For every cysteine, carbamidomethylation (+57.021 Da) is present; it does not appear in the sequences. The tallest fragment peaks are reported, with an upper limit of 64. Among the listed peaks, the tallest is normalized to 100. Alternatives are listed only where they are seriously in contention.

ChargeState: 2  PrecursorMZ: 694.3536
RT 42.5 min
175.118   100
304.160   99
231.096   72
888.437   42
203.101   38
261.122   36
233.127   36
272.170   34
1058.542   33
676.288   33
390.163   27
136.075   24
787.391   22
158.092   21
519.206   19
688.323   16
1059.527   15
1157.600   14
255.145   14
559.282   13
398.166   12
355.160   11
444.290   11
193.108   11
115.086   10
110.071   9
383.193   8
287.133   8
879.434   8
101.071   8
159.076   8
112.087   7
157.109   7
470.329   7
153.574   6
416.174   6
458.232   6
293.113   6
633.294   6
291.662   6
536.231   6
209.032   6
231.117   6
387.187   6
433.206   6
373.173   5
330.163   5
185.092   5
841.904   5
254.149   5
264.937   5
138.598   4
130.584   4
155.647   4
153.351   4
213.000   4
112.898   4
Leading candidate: TEVGLTVETGEPR [99%]
Calculated mass: 1386.6991 Da
Share of listed intensity explained: 48%
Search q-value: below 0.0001
Species: Nitrospira moscoviensis
Neutral mass: 1386.693 Da
Assignments: 175.118 y1, 272.170 y2, 458.232 y4, 559.282 y5, 688.323 y6, 787.391 y7, 888.437 y8, 1058.542 y10, 1157.600 y11, 231.096 b2, 330.163 b3, 387.187 b4, 157.109 y1-H2O, 158.092 y1-NH3, 255.145 y2-NH3, 203.101 a2, 159.076 int(TG), 112.087 immonium R-NH3

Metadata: Organism of origin: Nitrospira moscoviensis. Recorded for this sample: run type: fraction series; strain: M-1; genome: NZ_CP011801.1; material: cells; medium: NOB mineral salts medium with nitrite; setting: membrane bioreactor, steady state; extract: soluble protein fraction, high pH reversed-phase fractionated; fraction: high pH fraction 8. The sample was digested using trypsin. The measurements were made on Q Exactive.